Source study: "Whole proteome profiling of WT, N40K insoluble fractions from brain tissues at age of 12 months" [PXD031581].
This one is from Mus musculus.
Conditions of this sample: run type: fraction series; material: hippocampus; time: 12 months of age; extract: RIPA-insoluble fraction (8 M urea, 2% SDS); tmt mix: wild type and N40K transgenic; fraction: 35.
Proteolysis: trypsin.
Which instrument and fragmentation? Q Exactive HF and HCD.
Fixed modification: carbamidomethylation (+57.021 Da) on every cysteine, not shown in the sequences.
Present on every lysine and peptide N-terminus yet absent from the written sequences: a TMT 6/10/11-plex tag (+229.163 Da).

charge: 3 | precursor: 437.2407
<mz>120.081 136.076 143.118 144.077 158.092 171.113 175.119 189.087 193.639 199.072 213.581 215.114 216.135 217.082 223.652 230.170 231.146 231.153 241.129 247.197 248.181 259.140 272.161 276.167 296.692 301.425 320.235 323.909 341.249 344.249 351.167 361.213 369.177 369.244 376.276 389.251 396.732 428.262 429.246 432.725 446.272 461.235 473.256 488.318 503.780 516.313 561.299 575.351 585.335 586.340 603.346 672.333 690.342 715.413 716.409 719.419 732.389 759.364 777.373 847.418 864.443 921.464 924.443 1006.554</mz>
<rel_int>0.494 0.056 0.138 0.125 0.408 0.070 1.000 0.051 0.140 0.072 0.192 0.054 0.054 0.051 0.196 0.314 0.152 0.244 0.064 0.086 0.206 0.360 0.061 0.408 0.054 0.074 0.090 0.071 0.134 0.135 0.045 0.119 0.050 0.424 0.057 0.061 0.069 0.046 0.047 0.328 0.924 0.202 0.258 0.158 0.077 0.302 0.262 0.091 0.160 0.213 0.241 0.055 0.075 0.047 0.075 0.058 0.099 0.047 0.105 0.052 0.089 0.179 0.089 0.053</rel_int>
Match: RFSEDGITR
Chance of being right: 99%
Modified residues: only the fixed ones
Molecular formula: C53[13C]4H93N16[15N]O18
Calculated monoisotopic mass: 1308.6989 Da
Precursor error: +1.0 ppm
Bonds covered: 8 of 8
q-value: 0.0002
Protein match: Kinase non-catalytic C-lobe domain-containing protein 1 (Kndc1, Q0KK55)
Neutral mass: 1308.700 Da
Annotation: [(175.119, "y1 +R"), (276.167, "y2 +T"), (389.251, "y3 +I"), (446.272, "y4 +G"), (561.299, "y5 +D"), (690.342, "y6 +E"), (777.373, "y7 +S"), (924.443, "y8 +F"), (193.639, "b1(2+) +R"), (864.443, "b5"), (432.725, "b5(2+)"), (921.464, "b6 +G"), (461.235, "b6(2+)"), (158.092, "y1-NH3"), (259.140, "y2-NH3"), (428.262, "y4-H2O"), (429.246, "y4-NH3"), (672.333, "y6-H2O"), (759.364, "y7-H2O"), (516.313, "b2-NH3"), (603.346, "b3-NH3"), (732.389, "b4-NH3"), (847.418, "b5-NH3"), (143.118, "int. GI-CO"), (171.113, "int. GI"), (189.087, "int. SE-CO"), (199.072, "int. SE-H2O"), (217.082, "int. SE"), (272.161, "int. GIT"), (120.081, "imm F"), (230.170, "whole tag")]